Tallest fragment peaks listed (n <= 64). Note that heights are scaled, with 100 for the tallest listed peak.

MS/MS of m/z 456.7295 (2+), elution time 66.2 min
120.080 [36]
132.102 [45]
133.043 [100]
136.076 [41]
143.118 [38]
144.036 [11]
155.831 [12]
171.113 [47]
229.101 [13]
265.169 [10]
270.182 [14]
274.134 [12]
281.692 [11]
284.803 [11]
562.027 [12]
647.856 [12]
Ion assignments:
132.102  y1+ +L
171.113  b2+ +VA
270.182  b3+ +V
143.118  a2+
133.043  immonium C(cam)
136.076  immonium Y
Suggested sequence: VAVYSTC(cam)L, 90%
Modifications: carbamidomethylation on C7
Molecular formula: C40H65N9O13S
Calculated mass: 911.4423 Da
Error: +2.4 ppm
Intensity explained: 67%
Backbone bonds with an ion: 3 of 7
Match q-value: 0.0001
Source protein: Laminin subunit beta-1 (LAMB1, P07942)
Protein positions: 1779-1786
Protein's organism: Homo sapiens
Measured neutral mass: 911.444 Da

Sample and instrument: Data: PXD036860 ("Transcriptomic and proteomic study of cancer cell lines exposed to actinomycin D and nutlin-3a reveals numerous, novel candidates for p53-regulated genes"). Species of origin: Homo sapiens. The study searches for new candidate p53-regulated genes using cancer cell lines exposed to p53-activating agents. For proteomics, A549 cells were left untreated or treated with actinomycin D plus nutlin-3a, and both cell lysates and conditioned serum-free medium (secretome) were analysed by label-free LC-MS/MS in triplicate. Sample conditions: strain: A549; time: 48 h; medium: DMEM + 10% FBS 24 h, then serum-free DMEM 24 h. For digestion, trypsin was used. Instrument: Q Exactive; fragmentation: HCD.